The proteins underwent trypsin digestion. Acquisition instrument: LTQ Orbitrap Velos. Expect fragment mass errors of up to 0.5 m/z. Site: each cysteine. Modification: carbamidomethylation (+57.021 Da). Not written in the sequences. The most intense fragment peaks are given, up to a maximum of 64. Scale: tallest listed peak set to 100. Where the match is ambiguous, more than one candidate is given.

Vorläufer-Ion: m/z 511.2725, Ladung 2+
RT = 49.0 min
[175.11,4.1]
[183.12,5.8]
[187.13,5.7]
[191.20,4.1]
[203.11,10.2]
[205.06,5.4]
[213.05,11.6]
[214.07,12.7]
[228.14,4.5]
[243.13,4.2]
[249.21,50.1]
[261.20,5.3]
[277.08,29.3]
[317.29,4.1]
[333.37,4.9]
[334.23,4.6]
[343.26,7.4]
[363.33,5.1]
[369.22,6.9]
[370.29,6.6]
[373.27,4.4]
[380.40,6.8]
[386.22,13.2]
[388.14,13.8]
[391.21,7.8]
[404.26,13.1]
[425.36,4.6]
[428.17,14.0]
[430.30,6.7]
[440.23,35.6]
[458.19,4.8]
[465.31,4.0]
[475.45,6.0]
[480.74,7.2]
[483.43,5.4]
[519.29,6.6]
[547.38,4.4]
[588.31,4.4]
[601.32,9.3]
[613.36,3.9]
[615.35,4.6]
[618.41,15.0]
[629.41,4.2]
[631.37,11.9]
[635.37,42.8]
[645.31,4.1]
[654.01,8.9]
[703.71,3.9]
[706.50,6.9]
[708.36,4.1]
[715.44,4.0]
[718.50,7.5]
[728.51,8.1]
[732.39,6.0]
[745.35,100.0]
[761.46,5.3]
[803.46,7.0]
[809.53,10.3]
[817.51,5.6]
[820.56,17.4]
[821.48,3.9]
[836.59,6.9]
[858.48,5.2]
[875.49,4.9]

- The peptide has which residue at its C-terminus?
  Lysine [K].

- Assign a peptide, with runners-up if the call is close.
  #1 YLNQVE[Methyl]NK - 0.90

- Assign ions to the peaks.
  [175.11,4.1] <?>
[183.12,5.8] <?>
[187.13,5.7] <?>
[191.20,4.1] <?>
[203.11,10.2] <?>
[205.06,5.4] <?>
[213.05,11.6] <?>
[214.07,12.7] <?>
[228.14,4.5] <?>
[243.13,4.2] <?>
[249.21,50.1] <a2>
[261.20,5.3] <y2>
[277.08,29.3] <b2>
[317.29,4.1] <?>
[333.37,4.9] <?>
[334.23,4.6] <?>
[343.26,7.4] <?>
[363.33,5.1] <?>
[369.22,6.9] <?>
[370.29,6.6] <?>
[373.27,4.4] <?>
[380.40,6.8] <?>
[386.22,13.2] <y3-H2O>
[388.14,13.8] <?>
[391.21,7.8] <b3>
[404.26,13.1] <y3>
[425.36,4.6] <?>
[428.17,14.0] <?>
[430.30,6.7] <?>
[440.23,35.6] <?>
[458.19,4.8] <?>
[465.31,4.0] <?>
[475.45,6.0] <?>
[480.74,7.2] <?>
[483.43,5.4] <?>
[519.29,6.6] <b4>
[547.38,4.4] <?>
[588.31,4.4] <?>
[601.32,9.3] <b5-NH3>
[613.36,3.9] <y5-H2O>
[615.35,4.6] <?>
[618.41,15.0] <b5>
[629.41,4.2] <?>
[631.37,11.9] <y5>
[635.37,42.8] <?>
[645.31,4.1] <?>
[654.01,8.9] <?>
[703.71,3.9] <?>
[706.50,6.9] <?>
[708.36,4.1] <?>
[715.44,4.0] <?>
[718.50,7.5] <?>
[728.51,8.1] <?>
[732.39,6.0] <?>
[745.35,100.0] <y6>
[761.46,5.3] <b6>
[803.46,7.0] <?>
[809.53,10.3] <?>
[817.51,5.6] <?>
[820.56,17.4] <?>
[821.48,3.9] <?>
[836.59,6.9] <?>
[858.48,5.2] <?>
[875.49,4.9] <b7>